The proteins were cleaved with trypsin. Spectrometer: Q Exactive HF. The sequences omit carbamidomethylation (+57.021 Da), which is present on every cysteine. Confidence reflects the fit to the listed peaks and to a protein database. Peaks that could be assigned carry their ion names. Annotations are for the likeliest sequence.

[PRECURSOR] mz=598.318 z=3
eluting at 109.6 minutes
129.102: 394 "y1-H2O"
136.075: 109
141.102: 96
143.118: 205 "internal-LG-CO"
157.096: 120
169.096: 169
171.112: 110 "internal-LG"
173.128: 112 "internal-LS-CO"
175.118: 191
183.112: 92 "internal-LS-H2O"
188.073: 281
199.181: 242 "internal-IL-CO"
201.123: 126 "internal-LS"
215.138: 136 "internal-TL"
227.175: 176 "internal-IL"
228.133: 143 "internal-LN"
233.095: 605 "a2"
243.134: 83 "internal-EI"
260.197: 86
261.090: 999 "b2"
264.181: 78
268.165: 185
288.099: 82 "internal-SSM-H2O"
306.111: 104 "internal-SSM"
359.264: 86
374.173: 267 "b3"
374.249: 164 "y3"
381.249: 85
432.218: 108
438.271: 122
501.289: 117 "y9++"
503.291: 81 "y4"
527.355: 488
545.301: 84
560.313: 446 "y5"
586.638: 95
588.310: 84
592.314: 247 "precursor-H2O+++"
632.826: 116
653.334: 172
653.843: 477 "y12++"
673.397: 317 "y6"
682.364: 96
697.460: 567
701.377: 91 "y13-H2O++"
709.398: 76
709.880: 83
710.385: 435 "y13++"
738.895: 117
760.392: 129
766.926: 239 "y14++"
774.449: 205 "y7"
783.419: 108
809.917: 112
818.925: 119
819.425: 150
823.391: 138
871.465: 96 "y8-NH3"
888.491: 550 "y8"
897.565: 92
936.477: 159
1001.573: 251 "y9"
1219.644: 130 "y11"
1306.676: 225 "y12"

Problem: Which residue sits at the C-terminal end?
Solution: The residue is lysine (K).

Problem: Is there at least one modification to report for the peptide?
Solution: Negative.

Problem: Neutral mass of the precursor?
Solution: Subtract 1.00728 from the m/z and multiply the result by 3: 1791.932 Da.

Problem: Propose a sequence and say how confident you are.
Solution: MEILSSMLNTLGEARK
Assignment confidence: 99%

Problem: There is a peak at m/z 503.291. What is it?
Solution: m/z 503.291 = y4; the last 4 residues (EARK), charge 1+.

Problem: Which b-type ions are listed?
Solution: b2 and b3.

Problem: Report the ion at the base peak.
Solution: The ion b2 gives the peak at m/z 261.090; it corresponds to the first 2 residues (ME), charge 1+.